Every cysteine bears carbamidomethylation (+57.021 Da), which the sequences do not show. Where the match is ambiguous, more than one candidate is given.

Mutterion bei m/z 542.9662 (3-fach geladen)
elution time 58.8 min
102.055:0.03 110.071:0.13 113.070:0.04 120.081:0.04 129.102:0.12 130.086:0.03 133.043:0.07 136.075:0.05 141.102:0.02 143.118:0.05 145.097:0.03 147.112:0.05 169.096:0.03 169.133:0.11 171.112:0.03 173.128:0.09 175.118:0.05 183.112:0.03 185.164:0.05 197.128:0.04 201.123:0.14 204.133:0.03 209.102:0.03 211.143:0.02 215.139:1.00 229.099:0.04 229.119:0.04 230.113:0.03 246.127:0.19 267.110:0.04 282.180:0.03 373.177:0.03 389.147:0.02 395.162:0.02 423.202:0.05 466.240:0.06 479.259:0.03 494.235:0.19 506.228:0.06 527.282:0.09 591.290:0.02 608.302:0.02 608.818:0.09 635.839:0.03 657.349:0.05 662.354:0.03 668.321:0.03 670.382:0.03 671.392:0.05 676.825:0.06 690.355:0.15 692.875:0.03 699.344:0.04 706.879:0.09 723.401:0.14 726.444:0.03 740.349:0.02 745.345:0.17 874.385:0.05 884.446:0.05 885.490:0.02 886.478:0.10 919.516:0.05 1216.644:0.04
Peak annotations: 102.055 [immonium E] | 110.071 [immonium H] | 129.102 [a2] | 141.102 [internal-AP-CO] | 169.096 [internal-AP] | 197.128 [y2-H2O] | 209.102 [internal-HA] | 215.139 [y2] | 267.110 [internal-EH] | 423.202 [b4] | 466.240 [a5] | 494.235 [b5] | 527.282 [internal-PVKSD] | 591.290 [b6] | 608.818 [b12++] | 657.349 [b13++] | 671.392 [y13++] | 690.355 [b7] | 706.879 [b14++] | 723.401 [y7-H2O] | 886.478 [b9] | 919.516 [y9-H2O] | 1216.644 [b12]
Potential peptides:
1. VGEHAPVPVKSDPVPV (prob. 0.99)
PTMs: none
Precursor error: -0.6 ppm
Share of listed intensity explained: 56%
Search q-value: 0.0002
Organism: Marchantia polymorpha
Observed mass: 1625.877 Da

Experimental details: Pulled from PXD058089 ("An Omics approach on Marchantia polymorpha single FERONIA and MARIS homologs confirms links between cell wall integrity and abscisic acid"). The sample was sourced from Marchantia polymorpha. Recorded for this sample: run type: fraction series; material: thallus with rhizoids; pooled conditions: Tak-1, Tak-2, Mpfer-1, Mpmri-1; extract: strong cation exchange fractionation; fraction: SCX fraction 7. The protease used was trypsin. Peptides were fragmented with HCD and the spectra were recorded on Q Exactive Plus.